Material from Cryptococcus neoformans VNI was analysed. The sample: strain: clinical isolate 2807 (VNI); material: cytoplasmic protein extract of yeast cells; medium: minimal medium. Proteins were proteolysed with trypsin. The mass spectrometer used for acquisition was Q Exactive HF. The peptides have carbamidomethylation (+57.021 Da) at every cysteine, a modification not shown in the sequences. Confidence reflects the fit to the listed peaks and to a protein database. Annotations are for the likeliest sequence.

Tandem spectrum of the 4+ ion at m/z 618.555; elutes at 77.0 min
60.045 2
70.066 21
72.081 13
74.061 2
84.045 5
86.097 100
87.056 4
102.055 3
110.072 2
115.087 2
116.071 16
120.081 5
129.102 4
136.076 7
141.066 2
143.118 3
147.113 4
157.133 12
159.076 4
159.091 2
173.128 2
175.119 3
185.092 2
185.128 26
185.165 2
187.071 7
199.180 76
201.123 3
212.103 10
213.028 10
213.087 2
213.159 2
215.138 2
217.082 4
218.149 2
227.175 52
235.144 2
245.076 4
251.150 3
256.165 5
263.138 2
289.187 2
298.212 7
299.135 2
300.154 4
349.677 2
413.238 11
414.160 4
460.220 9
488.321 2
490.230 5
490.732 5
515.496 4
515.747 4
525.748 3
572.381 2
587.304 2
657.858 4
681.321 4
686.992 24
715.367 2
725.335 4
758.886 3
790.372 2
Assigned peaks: 60.045 (immonium S); 70.066 (immonium P); 72.081 (immonium V); 74.061 (immonium T); 84.045 (immonium E-H2O); 86.097 (immonium L/I); 87.056 (immonium N); 102.055 (immonium E); 110.072 (immonium H); 120.081 (immonium F); 157.133 (internal-LA-CO); 159.076 (internal-AD-CO); 173.128 (internal-VT-CO); 175.119 (y(1)); 185.092 (internal-DP-CO); 185.128 (internal-LA); 187.071 (internal-AD); 199.180 (a(2)); 201.123 (internal-VT); 212.103 (internal-PN); 213.087 (internal-DP); 215.138 (internal-TL); 217.082 (internal-ES); 227.175 (b(2)); 245.076 (internal-DE); 298.212 (b(3)); 299.135 (internal-PNS); 300.154 (internal-LAD); 413.238 (b(4)); 414.160 (internal-DPNS); 488.321 (y(4)); 657.858 (y(11)++); 686.992 (y(18)+++); 715.367 (y(12)++); 725.335 (y(19)+++); 758.886 (y(13)++)
Candidate sequences:
* LLADPNSDESDFTRPGHMVTLR	90%
Backbone bonds with an ion: 8 of 21
Species: Cryptococcus neoformans
Observed mass: 2470.191 Da
Residues whose order the peaks leave open: P5-E9, F12-M18, V19-L21